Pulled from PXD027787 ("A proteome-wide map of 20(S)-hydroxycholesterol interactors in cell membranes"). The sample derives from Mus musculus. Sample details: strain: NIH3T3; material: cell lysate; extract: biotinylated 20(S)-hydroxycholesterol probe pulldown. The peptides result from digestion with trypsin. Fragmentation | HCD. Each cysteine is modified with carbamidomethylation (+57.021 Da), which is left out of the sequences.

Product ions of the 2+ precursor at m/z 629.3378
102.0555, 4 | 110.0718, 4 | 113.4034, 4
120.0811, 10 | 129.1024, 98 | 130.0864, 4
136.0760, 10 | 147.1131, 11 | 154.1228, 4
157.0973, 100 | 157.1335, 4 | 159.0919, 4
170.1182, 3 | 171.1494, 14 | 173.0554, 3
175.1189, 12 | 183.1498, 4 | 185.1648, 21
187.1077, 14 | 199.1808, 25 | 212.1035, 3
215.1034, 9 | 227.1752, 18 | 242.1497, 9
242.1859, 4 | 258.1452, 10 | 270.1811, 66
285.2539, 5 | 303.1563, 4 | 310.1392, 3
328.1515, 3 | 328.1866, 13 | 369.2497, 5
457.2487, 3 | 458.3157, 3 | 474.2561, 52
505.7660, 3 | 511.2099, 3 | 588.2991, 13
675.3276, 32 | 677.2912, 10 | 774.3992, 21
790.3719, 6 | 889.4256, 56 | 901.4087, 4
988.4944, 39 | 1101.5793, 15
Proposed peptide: [Carbamyl]-ILVDVSNPTEK
Posterior probability: 0.85
Mods: carbamylation on the N-terminus; Calculated mass: 1256.6612 Da; Backbone bonds with an ion: 8 of 10; Protein's organism: Mus musculus; Precursor neutral mass: 1256.661 Da; Stretches of unproven order: P8-E10
Peaks accounted for:
102.0555, 4 (imm. E) | 110.0718, 4 (unknown) | 113.4034, 4 (unknown)
120.0811, 10 (unknown) | 129.1024, 98 (a1) | 130.0864, 4 (y1-NH3)
136.0760, 10 (unknown) | 147.1131, 11 (y1) | 154.1228, 4 (unknown)
157.0973, 100 (b1) | 157.1335, 4 (unknown) | 159.0919, 4 (unknown)
170.1182, 3 (unknown) | 171.1494, 14 (unknown) | 173.0554, 3 (unknown)
175.1189, 12 (unknown) | 183.1498, 4 (unknown) | 185.1648, 21 (unknown)
187.1077, 14 (int. VS) | 199.1808, 25 (unknown) | 212.1035, 3 (int. NP)
215.1034, 9 (int. VD) | 227.1752, 18 (unknown) | 242.1497, 9 (unknown)
242.1859, 4 (a2) | 258.1452, 10 (y2-H2O) | 270.1811, 66 (b2)
285.2539, 5 (unknown) | 303.1563, 4 (unknown) | 310.1392, 3 (int. PTE-H2O)
328.1515, 3 (int. PTE) | 328.1866, 13 (int. LVD) | 369.2497, 5 (b3)
457.2487, 3 (unknown) | 458.3157, 3 (unknown) | 474.2561, 52 (y4)
505.7660, 3 (unknown) | 511.2099, 3 (unknown) | 588.2991, 13 (y5)
675.3276, 32 (y6) | 677.2912, 10 (unknown) | 774.3992, 21 (y7)
790.3719, 6 (unknown) | 889.4256, 56 (y8) | 901.4087, 4 (unknown)
988.4944, 39 (y9) | 1101.5793, 15 (y10)